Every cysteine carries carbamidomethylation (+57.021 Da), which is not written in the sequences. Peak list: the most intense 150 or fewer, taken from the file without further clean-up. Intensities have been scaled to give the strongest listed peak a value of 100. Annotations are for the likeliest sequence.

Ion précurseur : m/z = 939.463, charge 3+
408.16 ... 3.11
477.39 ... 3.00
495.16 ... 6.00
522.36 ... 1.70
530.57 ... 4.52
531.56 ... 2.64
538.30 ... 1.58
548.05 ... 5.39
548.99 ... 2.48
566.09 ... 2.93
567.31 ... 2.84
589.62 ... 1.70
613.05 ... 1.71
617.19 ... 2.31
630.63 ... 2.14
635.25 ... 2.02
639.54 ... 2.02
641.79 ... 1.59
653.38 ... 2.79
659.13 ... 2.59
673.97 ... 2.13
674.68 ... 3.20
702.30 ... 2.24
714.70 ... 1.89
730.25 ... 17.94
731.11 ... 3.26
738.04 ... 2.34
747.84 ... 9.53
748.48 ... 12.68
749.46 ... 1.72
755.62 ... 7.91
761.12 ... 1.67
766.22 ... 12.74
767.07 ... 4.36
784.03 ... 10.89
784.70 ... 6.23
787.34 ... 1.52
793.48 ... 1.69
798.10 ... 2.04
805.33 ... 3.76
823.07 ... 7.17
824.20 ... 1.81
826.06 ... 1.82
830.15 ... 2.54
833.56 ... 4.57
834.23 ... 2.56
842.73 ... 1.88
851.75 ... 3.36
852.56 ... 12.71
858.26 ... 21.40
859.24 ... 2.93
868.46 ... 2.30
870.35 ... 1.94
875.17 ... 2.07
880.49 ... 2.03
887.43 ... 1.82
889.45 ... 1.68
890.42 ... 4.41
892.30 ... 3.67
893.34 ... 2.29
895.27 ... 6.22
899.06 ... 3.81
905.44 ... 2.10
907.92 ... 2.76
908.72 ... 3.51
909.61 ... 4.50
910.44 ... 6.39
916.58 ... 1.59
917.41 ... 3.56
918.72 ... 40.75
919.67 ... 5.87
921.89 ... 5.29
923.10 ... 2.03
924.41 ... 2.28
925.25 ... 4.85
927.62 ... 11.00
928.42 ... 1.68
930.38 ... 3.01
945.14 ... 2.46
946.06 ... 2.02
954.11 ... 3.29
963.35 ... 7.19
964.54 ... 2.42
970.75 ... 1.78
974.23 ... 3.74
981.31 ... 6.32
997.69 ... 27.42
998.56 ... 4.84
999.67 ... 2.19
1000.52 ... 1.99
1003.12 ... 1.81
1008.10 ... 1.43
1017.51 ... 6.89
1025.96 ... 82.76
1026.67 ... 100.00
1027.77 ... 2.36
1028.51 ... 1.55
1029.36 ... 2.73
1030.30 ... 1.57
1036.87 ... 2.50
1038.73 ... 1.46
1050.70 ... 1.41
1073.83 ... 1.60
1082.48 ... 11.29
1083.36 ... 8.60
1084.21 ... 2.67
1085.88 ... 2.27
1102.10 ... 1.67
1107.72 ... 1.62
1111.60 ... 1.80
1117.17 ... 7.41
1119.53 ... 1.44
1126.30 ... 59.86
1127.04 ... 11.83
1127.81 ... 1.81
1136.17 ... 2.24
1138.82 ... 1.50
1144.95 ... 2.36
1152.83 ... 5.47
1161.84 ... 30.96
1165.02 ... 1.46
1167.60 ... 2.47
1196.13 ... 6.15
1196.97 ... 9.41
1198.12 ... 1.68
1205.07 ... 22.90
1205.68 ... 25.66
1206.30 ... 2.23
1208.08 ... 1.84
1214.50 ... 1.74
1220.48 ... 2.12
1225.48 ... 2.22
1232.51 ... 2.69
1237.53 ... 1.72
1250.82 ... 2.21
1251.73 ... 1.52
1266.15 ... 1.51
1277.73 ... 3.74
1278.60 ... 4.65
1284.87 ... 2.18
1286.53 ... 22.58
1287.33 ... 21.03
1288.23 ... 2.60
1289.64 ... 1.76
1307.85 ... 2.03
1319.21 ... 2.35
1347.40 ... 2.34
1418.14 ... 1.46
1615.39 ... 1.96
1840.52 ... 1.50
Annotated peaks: 784.03 is y_13^2+, 833.56 is y_14^2+, 918.72 is y_16^2+, 954.11 is y_17^2+, 997.69 is y_18^2+, 1025.96 is y_19^2+, 1082.48 is y_20^2+, 1126.30 is y_21^2+, 1161.84 is y_22^2+, 1205.07 is y_23^2+, 1286.53 is y_24^2+, 858.26 is y_24^3+, 408.16 is b_3, 495.16 is b_4, 566.09 is b_5, 653.38 is b_6, 766.22 is b_7, 910.44 is b_9, 981.31 is b_10, 635.25 is b_6-H2O, 748.48 is b_7-H2O, 805.33 is b_8-H2O, 749.46 is b_7-H2O iso1, 767.07 is b_7 iso1
Peptide: DEYSASLGSAGLVGYGINYE(me)HYIVPK
Match confidence: 80%
Next best: none
Observed mass: 2815.367 Da

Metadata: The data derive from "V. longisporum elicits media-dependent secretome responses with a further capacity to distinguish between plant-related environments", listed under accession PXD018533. Species of origin: Verticillium longisporum. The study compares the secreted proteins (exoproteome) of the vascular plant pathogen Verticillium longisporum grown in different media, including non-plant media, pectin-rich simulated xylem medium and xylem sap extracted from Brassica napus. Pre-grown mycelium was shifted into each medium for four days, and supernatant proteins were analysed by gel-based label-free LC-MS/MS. Experimental condition: strain: Vl43; material: culture supernatant (exoproteome); medium: simulated xylem medium; time: 4 days in test medium after 4 days pre-culture. Digestion protease: trypsin. Instrument: LTQ Orbitrap Velos; fragmentation: CID. Expect fragment mass errors of up to 0.5 m/z.